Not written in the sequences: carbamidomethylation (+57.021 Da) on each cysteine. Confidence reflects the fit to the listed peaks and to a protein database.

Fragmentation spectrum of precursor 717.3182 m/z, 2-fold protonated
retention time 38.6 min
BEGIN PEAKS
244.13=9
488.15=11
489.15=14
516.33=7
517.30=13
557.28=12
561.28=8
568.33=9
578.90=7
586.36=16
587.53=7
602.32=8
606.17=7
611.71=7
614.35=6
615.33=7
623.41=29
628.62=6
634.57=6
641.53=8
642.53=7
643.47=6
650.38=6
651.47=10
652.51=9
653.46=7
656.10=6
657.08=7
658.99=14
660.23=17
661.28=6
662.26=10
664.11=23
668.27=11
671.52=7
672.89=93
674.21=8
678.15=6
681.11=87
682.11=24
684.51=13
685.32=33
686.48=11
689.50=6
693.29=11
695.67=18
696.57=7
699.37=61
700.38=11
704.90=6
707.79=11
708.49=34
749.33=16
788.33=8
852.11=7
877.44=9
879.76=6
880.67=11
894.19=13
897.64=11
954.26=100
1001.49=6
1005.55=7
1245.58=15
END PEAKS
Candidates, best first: {"NWQGAQSTQDEVA": 0.90}
Molecular formula: C59H88N18O24 | Monoisotopic mass: 1432.6219 Da | Explained intensity: 17% | Backbone bonds with an ion: 7 of 12 | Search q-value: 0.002 | Precursor neutral mass: 1432.622 Da | Cleavage: one end was not made by the enzyme
Peak annotations: 557.28: b5+, 561.28: y5+, 662.26: y6+, 668.27: b6-NH3+, 685.32: b6+, 686.48: b6+ 13C, 708.49: precursor-H2O++, 749.33: y7+, 877.44: y8+, 1001.49: b9+, 1005.55: y10+, 1245.58: b11+

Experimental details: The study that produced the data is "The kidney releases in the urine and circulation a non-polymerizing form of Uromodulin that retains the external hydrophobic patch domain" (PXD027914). The sample material stems from Homo sapiens. Sample details: method: Orbitrap Fusion Lumos, chymotrypsin digest, CID. The protein sample was treated with chymotrypsin for digestion. The spectra were recorded with CID fragmentation. Expect fragment mass errors of up to 0.5 m/z.